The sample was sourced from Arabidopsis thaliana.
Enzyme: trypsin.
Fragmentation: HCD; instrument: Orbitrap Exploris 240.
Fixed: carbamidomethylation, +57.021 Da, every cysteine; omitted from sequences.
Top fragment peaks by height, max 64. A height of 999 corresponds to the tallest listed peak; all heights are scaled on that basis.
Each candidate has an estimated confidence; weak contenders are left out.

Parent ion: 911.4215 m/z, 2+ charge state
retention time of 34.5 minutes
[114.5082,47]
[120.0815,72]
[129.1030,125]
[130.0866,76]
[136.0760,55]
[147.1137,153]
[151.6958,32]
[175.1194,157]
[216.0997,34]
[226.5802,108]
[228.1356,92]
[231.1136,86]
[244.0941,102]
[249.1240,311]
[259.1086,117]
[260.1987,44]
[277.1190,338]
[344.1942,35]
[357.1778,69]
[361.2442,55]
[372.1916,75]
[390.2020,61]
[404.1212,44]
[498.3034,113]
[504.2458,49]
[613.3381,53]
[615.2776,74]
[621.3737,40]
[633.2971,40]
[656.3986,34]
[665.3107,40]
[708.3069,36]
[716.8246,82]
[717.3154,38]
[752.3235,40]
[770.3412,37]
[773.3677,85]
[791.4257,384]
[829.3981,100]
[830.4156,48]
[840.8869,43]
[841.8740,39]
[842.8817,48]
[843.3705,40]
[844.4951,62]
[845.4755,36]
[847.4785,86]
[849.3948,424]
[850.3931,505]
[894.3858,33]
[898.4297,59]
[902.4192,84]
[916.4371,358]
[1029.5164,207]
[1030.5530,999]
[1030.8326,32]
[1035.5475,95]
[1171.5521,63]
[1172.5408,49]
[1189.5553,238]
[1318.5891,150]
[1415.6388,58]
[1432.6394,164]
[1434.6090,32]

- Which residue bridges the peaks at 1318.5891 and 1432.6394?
  Delta = 114.0503; match: asparagine (N) (residue mass 114.0429).

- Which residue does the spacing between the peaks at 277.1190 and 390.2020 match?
  Subtraction gives 113.0830, which matches the residue mass of leucine or isoleucine (L/I) (113.0841).

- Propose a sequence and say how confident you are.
  1) EFLNECLSSEDHTIK, probability 99%

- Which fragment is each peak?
  120.0815 is immonium F | 129.1030 is y1-H2O | 130.0866 is y1-NH3 | 147.1137 is y1 | 216.0997 is int NE-CO | 228.1356 is int LN | 244.0941 is int NE | 249.1240 is a2 | 259.1086 is b2-H2O | 260.1987 is y2 | 277.1190 is b2 | 357.1778 is int LNE | 361.2442 is y3 | 372.1916 is b3-H2O | 390.2020 is b3 | 404.1212 is int NEC | 498.3034 is y4 | 504.2458 is b4 | 613.3381 is y5 | 615.2776 is b5-H2O | 633.2971 is b5 | 708.3069 is y12-NH3(2+) | 716.8246 is y12(2+) | 773.3677 is y13(2+) | 829.3981 is y7 | 898.4297 is y8-H2O | 902.4192 is precursor-H2O(2+) | 916.4371 is y8 | 1029.5164 is y9 | 1171.5521 is y10-H2O | 1172.5408 is y10-NH3 | 1189.5553 is y10 | 1318.5891 is y11 | 1432.6394 is y12

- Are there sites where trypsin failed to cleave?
  No.